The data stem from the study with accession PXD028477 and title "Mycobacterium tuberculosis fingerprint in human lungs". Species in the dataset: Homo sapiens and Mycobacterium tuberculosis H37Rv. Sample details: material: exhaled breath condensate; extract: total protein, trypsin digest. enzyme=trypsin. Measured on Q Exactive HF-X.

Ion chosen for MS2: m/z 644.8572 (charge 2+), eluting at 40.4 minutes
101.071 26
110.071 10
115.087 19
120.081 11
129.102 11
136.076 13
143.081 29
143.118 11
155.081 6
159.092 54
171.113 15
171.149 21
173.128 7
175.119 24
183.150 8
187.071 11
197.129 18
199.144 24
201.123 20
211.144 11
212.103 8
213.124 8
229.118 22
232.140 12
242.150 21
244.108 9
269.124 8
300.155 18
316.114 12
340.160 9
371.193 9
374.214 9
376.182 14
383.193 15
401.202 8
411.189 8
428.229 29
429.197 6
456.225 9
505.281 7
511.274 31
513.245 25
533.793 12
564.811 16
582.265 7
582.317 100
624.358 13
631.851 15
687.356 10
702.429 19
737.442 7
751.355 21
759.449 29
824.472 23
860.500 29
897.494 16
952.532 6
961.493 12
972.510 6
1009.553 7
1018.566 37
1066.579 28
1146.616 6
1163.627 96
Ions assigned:
175.119  y(1)
232.140  y(2)
702.429  y(6)
759.449  y(7)
860.500  y(8)
1018.566  y(10)
1146.616  y(11)
143.081  b(2)
564.811  y(11)-H2O++
115.087  a(2)
101.071  imm(Q)
120.081  imm(F)
Best candidate: AAQGTTGPLFIGR - very strong, 99%
Modified residues: none
Formula: C57H93N17O17
Intensity explained: 22%
Bond coverage: 7 of 12
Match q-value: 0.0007
From protein: Probable phosphoglucomutase PgmA (Glucose phosphomutase) (PGM) (pgmA, I6Y2G3)
Position in protein: 73-85
Organism: Mycobacterium tuberculosis